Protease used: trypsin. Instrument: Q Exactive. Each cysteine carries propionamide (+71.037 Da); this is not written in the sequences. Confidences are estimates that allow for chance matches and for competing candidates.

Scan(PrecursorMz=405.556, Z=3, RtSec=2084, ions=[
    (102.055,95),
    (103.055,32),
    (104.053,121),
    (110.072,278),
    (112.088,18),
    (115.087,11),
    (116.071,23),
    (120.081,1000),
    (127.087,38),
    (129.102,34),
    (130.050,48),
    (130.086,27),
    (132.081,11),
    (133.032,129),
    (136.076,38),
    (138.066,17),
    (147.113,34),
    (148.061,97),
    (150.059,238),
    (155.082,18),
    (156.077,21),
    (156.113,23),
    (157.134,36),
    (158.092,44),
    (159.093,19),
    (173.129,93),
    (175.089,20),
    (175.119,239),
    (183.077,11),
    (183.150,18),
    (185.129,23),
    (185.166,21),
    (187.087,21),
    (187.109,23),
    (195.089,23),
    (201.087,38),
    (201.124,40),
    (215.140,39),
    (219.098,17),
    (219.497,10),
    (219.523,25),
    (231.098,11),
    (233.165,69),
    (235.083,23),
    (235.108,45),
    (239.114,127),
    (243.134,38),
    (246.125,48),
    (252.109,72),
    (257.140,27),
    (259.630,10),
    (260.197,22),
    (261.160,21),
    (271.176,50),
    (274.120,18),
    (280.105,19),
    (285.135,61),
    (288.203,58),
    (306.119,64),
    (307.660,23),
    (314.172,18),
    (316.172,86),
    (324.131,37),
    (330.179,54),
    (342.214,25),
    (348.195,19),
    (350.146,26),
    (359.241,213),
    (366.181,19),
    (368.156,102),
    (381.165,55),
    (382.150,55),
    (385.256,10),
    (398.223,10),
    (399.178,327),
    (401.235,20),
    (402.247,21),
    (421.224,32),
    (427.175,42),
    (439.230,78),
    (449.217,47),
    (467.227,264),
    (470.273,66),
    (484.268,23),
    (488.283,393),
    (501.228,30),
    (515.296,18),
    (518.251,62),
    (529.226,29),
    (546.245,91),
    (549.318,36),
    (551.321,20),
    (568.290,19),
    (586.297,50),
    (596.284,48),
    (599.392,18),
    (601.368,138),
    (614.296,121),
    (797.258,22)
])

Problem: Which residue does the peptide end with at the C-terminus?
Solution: The residue is arginine (R).

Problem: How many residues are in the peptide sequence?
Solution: 10 residues.

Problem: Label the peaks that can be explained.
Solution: 102.055 immonium E, 110.072 immonium H, 112.088 immonium R-NH3, 120.081 immonium F, 157.134 int(AL-CO), 158.092 y1-NH3, 175.119 y1, 183.077 int(EA-H2O), 185.129 int(AL), 201.087 int(EA), 215.140 int(LE-CO), 231.098 int(TE), 233.165 int(FL-CO), 239.114 b2, 243.134 int(LE), 261.160 int(FL), 271.176 y2-NH3, 288.203 y2, 314.172 int(LEA), 342.214 y3-NH3, 350.146 b3-H2O, 359.241 y3, 368.156 b3, 439.230 a4, 449.217 b4-H2O, 467.227 b4, 470.273 y4-H2O, 488.283 y4, 586.297 a5, 596.284 b5-H2O, 601.368 y5, 614.296 b5

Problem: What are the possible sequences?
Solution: HTEVFLEALR 99%

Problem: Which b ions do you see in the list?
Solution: b2, b3, b4 and b5.

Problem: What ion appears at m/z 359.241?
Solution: The ion y3 gives the peak at m/z 359.241; it corresponds to the last 3 residues (ALR), charge 1+.

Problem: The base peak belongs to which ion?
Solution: m/z 120.081: immonium F, the immonium ion of phenylalanine.

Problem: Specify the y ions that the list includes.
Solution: y1, y2, y3, y4 and y5.